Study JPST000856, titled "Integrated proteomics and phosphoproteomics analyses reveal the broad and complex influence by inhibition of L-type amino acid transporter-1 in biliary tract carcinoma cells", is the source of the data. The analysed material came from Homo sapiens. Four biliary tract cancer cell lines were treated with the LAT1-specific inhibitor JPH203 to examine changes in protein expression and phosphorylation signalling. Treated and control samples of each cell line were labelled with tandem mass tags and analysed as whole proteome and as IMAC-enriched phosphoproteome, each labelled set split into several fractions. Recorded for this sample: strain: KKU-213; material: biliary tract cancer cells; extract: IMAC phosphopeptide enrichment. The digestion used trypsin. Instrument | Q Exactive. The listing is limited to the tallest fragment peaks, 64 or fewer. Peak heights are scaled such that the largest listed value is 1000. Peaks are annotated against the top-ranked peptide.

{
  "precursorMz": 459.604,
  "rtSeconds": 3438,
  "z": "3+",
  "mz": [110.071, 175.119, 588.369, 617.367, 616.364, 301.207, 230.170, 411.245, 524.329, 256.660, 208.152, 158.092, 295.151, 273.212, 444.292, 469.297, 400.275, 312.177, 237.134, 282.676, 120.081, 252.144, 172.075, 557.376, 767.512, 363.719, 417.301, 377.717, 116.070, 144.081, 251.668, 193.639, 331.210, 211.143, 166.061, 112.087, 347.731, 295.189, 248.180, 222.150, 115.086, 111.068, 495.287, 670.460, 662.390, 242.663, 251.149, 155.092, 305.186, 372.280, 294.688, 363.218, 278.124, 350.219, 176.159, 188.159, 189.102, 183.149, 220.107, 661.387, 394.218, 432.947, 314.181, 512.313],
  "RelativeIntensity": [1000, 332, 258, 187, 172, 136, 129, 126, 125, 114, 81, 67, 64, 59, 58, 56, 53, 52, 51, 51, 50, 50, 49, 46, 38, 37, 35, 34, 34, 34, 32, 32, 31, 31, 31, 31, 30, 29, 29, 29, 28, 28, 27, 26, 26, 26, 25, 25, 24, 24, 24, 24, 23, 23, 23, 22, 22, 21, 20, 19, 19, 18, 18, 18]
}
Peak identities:
m/z 175.119: y1 +R
m/z 331.210: y3 +GV
m/z 444.292: y4 +I
m/z 557.376: y5 +L
m/z 670.460: y6 +L
m/z 767.512: y7 +P
m/z 312.177: y8(3+) +S(ph)
m/z 193.639: b1(2+) +(tmt)-R
m/z 222.150: b2(2+) +G
m/z 158.092: y1-17
m/z 314.181: y3-17
m/z 512.313: b3-98
m/z 256.660: b3-98(2+)
m/z 305.186: b4-98(2+)
m/z 112.087: Imm-R-17
m/z 230.170: tag ion
Match: (tmt)-RGS(ph)PLLIGVR
Confidence in the match: high, 99%
PTMs: a TMT 6/10/11-plex tag on the N-terminus and phosphorylation on S3; Elemental formula: C55[13C]4H107N17[15N]O17P; Calculated mass: 1375.7904 Da; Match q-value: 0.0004